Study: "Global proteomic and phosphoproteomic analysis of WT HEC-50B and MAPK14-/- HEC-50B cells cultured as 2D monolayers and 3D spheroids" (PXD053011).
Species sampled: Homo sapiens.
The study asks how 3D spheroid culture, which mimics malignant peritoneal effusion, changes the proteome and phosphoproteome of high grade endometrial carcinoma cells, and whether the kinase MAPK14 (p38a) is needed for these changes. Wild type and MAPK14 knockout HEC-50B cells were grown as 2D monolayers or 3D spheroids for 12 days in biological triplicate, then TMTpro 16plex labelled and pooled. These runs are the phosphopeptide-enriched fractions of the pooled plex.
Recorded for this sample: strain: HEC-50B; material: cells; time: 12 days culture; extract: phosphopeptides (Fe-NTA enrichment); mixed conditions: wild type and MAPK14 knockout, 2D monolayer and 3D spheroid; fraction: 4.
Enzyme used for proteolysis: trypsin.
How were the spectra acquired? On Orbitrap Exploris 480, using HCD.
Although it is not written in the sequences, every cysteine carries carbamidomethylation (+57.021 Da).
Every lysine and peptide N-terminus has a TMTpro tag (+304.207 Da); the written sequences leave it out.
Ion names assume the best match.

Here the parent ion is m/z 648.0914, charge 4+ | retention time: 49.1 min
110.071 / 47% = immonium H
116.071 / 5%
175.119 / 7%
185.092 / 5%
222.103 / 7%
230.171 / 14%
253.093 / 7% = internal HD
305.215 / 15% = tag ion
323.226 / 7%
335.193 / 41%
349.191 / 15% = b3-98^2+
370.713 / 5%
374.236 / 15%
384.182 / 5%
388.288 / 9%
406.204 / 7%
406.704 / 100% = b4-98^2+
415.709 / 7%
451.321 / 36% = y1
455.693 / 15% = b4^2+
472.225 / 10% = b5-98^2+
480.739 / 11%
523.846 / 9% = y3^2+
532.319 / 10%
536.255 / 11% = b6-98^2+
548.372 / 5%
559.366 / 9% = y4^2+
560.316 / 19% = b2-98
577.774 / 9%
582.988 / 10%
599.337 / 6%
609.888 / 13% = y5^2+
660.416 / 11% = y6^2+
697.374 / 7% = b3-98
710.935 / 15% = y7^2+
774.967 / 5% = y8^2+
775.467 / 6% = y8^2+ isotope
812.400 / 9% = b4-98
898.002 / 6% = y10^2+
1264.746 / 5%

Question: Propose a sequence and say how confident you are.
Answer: S[+79.9663]WHDMQTTTAYKK (confidence 0.99)

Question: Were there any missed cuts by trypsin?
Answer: It contains 1, located after K12.

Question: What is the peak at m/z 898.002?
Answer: m/z 898.002 is assigned as y10^2+, that is, the last 10 residues (DMQTTTAYKK), charge 2+.

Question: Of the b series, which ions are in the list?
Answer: b4.